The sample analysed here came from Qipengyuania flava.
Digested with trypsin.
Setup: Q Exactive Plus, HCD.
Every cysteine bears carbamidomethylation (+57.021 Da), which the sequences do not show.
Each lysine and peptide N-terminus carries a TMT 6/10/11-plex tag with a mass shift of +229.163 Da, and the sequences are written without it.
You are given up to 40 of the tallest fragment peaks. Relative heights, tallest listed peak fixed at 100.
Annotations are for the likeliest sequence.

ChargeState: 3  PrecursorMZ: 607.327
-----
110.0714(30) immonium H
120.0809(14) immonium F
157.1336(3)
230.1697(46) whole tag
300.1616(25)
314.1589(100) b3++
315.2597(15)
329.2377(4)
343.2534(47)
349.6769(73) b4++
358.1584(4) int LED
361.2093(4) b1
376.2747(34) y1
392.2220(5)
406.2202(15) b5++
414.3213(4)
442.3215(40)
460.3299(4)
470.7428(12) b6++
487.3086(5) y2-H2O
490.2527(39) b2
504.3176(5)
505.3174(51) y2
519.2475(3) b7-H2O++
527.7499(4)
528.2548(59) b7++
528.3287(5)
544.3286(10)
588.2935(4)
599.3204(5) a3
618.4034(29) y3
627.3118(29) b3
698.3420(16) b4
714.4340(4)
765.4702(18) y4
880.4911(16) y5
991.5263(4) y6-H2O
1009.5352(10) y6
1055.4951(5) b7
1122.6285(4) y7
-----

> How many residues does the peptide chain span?
Length: 11 residues.

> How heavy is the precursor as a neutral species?
M = (m/z − 1.00728) × 3 = 1818.959 Da.

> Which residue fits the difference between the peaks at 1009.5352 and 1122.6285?
The residue matching the gap of 113.0933 is leucine or isoleucine (L/I), residue mass 113.0841.

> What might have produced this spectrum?
#1 MEHALEDFLEK: very strong